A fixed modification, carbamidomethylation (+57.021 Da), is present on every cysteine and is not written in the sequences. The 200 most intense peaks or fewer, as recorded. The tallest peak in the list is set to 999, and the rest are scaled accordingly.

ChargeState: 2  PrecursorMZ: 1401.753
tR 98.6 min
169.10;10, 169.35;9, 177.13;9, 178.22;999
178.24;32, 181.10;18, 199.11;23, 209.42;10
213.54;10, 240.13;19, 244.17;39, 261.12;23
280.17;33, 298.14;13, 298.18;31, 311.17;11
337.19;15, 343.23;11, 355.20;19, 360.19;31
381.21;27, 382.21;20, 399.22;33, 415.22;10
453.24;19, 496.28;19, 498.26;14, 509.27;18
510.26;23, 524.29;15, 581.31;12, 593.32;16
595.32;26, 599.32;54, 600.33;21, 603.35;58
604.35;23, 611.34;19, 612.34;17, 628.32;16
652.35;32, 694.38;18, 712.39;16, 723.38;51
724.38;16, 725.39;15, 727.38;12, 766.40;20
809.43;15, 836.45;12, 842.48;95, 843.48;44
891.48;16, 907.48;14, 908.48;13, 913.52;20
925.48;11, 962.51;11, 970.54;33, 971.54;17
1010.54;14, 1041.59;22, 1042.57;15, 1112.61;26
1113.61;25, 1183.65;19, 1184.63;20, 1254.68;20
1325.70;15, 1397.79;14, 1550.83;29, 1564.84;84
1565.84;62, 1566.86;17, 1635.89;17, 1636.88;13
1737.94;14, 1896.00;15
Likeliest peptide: LAEPTVTPVGTTAPAAAAAAAGAPAAPYVPK [secure, 99%]
PTMs: none | Theoretical neutral mass: 2801.4963 Da | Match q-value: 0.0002 | Residues whose order the peaks leave open: L1-V6, V9-T12, P14-A16, P24-A26, P27-Y28, P30-K31
Labelled peaks: 842.48 y8, 1564.84 y18, 1565.84 y18 M+1, 603.35 y5, 599.32 int PAAPYV, 843.48 y8 M+1, 244.17 y2, 970.54 y10, 399.22 int PTVT, 280.17 int PTV-H2O, 298.18 int PTV, 360.19 int PYV, 1112.61 y12, 1113.61 y12 M+1, 604.35 y5 M+1, 1041.59 y11, 913.52 y9, 1254.68 y14, 1183.65 y13, 496.28 int PTVTP, 355.20 int TPVG, 240.13 int APA, 611.34 b6, 453.24 int PAAAAA, 694.38 b7-H2O, 971.54 y10 M+1, 1635.89 y19, 593.32 b6-H2O, 712.39 b7, 809.43 b8, 1325.70 y15, 337.19 int PAAP, 1636.88 y19 M+1, 298.14 int AEP, 343.23 y3, 311.17 int APAA

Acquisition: Derived from Arabidopsis thaliana. Sample conditions: strain: Col-0; method: IP-MS, 140 min gradient, Orbitrap. Protein digestion was performed with trypsin. Peptides were fragmented with HCD.